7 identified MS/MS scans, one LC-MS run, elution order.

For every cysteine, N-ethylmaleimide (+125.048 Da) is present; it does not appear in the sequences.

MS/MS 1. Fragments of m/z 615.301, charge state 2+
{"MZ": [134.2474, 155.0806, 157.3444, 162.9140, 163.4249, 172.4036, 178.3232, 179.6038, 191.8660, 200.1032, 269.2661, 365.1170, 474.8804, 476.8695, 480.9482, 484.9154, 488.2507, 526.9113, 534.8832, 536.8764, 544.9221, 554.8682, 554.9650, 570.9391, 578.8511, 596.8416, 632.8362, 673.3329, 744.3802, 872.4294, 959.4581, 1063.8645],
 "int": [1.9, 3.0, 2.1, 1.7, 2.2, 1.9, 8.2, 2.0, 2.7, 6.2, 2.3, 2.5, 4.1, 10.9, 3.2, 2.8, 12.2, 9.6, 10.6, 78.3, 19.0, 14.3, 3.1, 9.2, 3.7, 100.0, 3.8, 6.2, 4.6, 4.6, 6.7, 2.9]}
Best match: AGAASGAAGGAPPM[Oxidation]K - 0.90
Monoisotopic mass: 1228.5870 Da
Identified fragments: {"488.2507": "y4", "959.4581": "y11", "200.1032": "b3", "673.3329": "y7", "872.4294": "y10", "744.3802": "y8"}

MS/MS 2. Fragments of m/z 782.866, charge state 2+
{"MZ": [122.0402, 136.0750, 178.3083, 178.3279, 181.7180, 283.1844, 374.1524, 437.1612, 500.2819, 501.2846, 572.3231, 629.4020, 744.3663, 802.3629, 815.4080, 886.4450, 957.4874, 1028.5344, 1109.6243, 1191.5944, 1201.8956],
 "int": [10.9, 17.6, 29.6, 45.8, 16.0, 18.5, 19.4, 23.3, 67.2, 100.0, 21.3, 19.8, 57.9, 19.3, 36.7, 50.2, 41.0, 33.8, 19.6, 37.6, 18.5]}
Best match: GMGGAYAAAAGGGGGGGIGR - 0.90
Monoisotopic mass: 1563.7212 Da
Identified fragments: {"744.3663": "y10", "886.4450": "y12", "957.4874": "y13", "1191.5944": "y15", "815.4080": "y11", "1028.5344": "y14", "374.1524": "b5", "136.0750": "imm(Y)"}

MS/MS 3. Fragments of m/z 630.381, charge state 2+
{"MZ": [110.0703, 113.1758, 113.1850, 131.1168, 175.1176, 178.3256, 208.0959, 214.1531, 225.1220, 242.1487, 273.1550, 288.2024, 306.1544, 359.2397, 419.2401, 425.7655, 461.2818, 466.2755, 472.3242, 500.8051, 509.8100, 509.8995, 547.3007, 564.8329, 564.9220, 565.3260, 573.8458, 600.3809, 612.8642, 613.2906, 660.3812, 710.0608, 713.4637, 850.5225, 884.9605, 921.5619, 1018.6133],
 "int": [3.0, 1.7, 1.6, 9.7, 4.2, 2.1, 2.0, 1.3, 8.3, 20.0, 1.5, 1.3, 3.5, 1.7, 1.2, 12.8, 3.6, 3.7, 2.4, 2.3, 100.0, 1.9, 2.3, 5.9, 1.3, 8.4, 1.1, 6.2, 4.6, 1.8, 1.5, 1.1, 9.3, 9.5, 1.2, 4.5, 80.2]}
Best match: LQPAHLQLALR - 0.99
Monoisotopic mass: 1258.7510 Da
Identified fragments: {"509.8100": "y9²⁺", "1018.6133": "y9", "242.1487": "b2", "425.7655": "y7²⁺", "850.5225": "y7", "713.4637": "y6", "565.3260": "y10-NH3²⁺", "225.1220": "b2-NH3", "600.3809": "y5", "921.5619": "y8", "175.1176": "y1", "461.2818": "y8²⁺", "306.1544": "int PAH", "110.0703": "imm(H)", "472.3242": "y4", "547.3007": "b5", "359.2397": "y3", "660.3812": "b6", "214.1531": "a2", "288.2024": "y2", "419.2401": "int PAHL"}

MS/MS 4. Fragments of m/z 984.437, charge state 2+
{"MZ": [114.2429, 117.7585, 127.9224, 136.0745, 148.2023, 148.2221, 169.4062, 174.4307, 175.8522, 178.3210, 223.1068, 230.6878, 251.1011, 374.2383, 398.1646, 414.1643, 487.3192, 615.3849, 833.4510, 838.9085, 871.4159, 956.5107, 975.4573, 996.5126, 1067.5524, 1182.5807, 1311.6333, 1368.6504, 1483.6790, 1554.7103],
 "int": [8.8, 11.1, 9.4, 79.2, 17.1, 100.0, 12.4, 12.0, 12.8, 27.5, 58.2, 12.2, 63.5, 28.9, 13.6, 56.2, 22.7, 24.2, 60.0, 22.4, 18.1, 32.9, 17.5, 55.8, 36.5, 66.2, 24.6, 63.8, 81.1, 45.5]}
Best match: SYYADGEDAYSMQLNLK - 0.99
Monoisotopic mass: 1966.8619 Da
Identified fragments: {"1483.6790": "y13", "136.0745": "imm(Y)", "1182.5807": "y10", "1368.6504": "y12", "251.1011": "b2", "833.4510": "y7", "223.1068": "a2", "414.1643": "b3", "996.5126": "y8", "1554.7103": "y14", "1067.5524": "y9", "374.2383": "y3", "1311.6333": "y11", "615.3849": "y5", "487.3192": "y4"}

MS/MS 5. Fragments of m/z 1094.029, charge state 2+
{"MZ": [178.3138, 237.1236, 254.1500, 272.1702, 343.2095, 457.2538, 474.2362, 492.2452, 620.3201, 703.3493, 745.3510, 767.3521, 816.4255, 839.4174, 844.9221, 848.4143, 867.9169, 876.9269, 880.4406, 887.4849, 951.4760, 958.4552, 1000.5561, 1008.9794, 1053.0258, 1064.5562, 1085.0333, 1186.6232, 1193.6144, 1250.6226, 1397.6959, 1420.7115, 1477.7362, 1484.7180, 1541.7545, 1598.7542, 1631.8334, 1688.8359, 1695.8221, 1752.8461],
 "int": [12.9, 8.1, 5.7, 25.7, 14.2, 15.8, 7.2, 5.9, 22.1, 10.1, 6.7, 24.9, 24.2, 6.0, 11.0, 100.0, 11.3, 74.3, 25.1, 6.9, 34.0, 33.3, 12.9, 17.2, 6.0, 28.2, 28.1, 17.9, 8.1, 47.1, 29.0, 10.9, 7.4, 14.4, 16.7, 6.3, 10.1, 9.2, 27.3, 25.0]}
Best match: VATYGPGGSFGELALM[Oxidation]YNAPR - 0.99
Monoisotopic mass: 2186.0466 Da
Identified fragments: {"848.4143": "y16²⁺", "876.9269": "y17²⁺", "1250.6226": "y11", "951.4760": "y8", "958.4552": "y18²⁺", "1397.6959": "y12", "1064.5562": "y9", "1085.0333": "precursor-H2O²⁺", "1695.8221": "y16", "272.1702": "y2", "880.4406": "y7", "1752.8461": "y17", "767.3521": "y6", "620.3201": "y5", "1186.6232": "y11-CH4SO", "1008.9794": "y19²⁺", "1541.7545": "y14", "457.2538": "y4", "1484.7180": "y13", "343.2095": "y3", "1000.5561": "y9-CH4SO", "867.9169": "y17-H2O²⁺", "844.9221": "y17-CH4SO²⁺", "1420.7115": "b15", "703.3493": "b8", "1631.8334": "y16-CH4SO", "1688.8359": "y17-CH4SO", "1193.6144": "y10", "474.2362": "b5-H2O", "1598.7542": "y15", "839.4174": "y16-H2O²⁺", "492.2452": "b5", "254.1500": "b3-H2O"}

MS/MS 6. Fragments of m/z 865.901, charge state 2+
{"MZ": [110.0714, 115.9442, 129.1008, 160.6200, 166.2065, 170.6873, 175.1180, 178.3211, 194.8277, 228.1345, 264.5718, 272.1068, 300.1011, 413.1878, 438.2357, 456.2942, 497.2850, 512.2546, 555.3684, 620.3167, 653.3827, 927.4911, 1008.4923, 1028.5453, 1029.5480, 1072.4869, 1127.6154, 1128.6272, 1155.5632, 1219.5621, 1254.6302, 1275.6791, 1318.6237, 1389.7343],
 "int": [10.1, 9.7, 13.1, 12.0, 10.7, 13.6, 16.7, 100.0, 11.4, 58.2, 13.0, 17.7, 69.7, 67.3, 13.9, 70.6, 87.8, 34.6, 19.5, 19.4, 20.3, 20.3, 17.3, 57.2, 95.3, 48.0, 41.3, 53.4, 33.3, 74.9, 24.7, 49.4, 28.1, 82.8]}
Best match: CALVFGQM[Oxidation]NEPPGAR - 0.90
Monoisotopic mass: 1729.7916 Da
Identified fragments: {"497.2850": "y5", "1219.5621": "y11", "300.1011": "b2", "413.1878": "b3", "1072.4869": "y10", "512.2546": "b4", "1155.5632": "y11-CH4SO", "1318.6237": "y12", "1254.6302": "y12-CH4SO", "272.1068": "a2", "1008.4923": "y10-CH4SO", "175.1180": "y1"}

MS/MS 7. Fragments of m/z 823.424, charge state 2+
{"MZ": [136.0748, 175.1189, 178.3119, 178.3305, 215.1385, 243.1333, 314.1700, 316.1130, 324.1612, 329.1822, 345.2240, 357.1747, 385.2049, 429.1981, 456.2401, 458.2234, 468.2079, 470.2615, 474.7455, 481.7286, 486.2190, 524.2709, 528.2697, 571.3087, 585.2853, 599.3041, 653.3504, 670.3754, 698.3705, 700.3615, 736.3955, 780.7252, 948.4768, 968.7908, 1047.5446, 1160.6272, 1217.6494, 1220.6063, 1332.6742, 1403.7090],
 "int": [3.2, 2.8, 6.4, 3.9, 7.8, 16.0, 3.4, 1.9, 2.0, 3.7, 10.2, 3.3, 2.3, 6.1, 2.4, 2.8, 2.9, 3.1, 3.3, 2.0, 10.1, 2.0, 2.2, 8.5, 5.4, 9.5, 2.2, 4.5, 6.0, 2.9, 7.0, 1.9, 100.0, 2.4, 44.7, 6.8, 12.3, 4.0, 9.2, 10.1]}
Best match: LEADGIVPDYIDGIR - 0.99
Monoisotopic mass: 1644.8359 Da
Identified fragments: {"948.4768": "y8", "1047.5446": "y9", "243.1333": "b2", "1217.6494": "y11", "345.2240": "y3", "1403.7090": "y13", "486.2190": "b5", "599.3041": "b6", "1332.6742": "y12", "571.3087": "a6", "215.1385": "a2", "736.3955": "y6", "1160.6272": "y10", "429.1981": "b4", "698.3705": "b7", "670.3754": "a7", "314.1700": "b3", "357.1747": "int ADGI", "474.7455": "y8²⁺", "136.0748": "imm(Y)", "468.2079": "b5-H2O", "458.2234": "a5", "175.1189": "y1", "385.2049": "int DGIV", "524.2709": "y9²⁺", "316.1130": "int EAD"}

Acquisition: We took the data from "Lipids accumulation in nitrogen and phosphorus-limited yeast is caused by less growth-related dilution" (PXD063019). Species in the dataset: Yarrowia lipolytica and Rhodotorula toruloides. Sample details: strain: IFO0880; material: cells; method: label-free data-dependent acquisition, Orbitrap Fusion Lumos. The protein sample was treated with trypsin for digestion. Fragmentation by HCD.